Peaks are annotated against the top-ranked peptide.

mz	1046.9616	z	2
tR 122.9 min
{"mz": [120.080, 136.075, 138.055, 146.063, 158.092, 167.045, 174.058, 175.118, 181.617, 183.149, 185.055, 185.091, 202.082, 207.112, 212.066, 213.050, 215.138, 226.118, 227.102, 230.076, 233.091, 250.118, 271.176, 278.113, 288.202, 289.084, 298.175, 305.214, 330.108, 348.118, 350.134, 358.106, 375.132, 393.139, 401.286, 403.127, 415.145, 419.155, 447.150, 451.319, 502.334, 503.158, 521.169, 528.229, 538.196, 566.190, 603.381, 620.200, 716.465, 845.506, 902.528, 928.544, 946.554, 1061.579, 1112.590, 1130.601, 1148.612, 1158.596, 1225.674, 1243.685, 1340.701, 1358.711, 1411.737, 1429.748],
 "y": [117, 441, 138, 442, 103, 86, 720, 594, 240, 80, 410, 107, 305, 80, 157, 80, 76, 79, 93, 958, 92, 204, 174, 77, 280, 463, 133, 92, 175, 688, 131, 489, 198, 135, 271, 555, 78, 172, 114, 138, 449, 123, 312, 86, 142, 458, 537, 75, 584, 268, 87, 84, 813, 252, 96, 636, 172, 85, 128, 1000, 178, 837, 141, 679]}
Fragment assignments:
y_1 175.12
y_2 288.20
y_3 401.29
y_4 502.33
y_5 603.38
y_6 716.47
y_7 845.51
y_8 946.55
y_9 1061.58
b_1 174.06
b_2 289.08
b_3 403.13
b_4 566.19
y_1-NH3 158.09
y_2-NH3 271.18
y_8-H2O 928.54
y_10-H3PO4 1130.60
y_11-H3PO4 1243.69
y_12-H3PO4 1358.71
y_13-H3PO4 1429.75
b_5-NH3 620.20
a_1 146.06
a_3 375.13
a_4 538.20
int DN-CO 202.08
int LT 215.14
int DN 230.08
int NY-CO 250.12
int NY 278.11
int YAD 350.13
int DNY 393.14
imm. Y 136.08
ID: [+42.0106]-MDNYADLS[+79.9663]DTELTTLLR (0.99)
Chemical formula: C85H138N21O36PS
Cleavages seen: 13 of 16
Neutral mass: 2091.909 Da
Residues the ladder does not order: A5-S8

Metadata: Taxonomy: Homo sapiens. Sample details: strain: RPE1; material: cells; tmt mix: wild type and Cdh1 mutant, barasertib and untreated. Proteolysis was carried out with trypsin. Fragment spectra were generated by HCD and measured on Orbitrap Eclipse.